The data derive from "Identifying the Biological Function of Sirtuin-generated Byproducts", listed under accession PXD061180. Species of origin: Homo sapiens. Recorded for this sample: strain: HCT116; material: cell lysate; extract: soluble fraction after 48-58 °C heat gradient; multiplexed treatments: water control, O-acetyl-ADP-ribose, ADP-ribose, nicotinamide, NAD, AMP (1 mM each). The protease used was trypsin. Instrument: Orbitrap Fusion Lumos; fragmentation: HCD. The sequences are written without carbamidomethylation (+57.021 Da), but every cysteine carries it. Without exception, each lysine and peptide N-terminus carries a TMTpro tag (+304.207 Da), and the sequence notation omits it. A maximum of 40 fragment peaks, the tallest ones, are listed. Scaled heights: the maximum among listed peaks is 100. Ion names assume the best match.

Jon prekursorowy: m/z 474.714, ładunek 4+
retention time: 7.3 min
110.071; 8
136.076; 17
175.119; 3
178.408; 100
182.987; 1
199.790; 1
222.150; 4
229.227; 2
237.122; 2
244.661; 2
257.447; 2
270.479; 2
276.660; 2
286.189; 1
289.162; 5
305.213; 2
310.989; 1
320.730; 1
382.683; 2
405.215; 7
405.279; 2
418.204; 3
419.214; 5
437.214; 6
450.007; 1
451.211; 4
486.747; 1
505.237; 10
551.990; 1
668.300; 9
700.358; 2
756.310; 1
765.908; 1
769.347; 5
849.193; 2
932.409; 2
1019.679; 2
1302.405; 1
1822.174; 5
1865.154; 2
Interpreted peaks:
- imm H, 110.07
- imm Y, 136.08
- y1, 175.12
- y2, 289.16
- whole tag, 305.21
- y3, 418.20
- y4, 505.24
- y5, 668.30
- y6, 769.35
- y7, 932.41
ID: M(ox)M(ox)NGGHYTYSENR
Certainty: 0.99
Modified residues: oxidation on M1 and oxidation on M2 | Formula: C72[13C]7H119N21[15N]2O27S2 | Calculated monoisotopic mass: 1894.8263 Da | Share of listed intensity explained: 28% | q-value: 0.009 | Protein: Parkinson disease protein 7 (PARK7, Q99497) | Position in protein: 133-145 | Precursor neutral mass: 1894.827 Da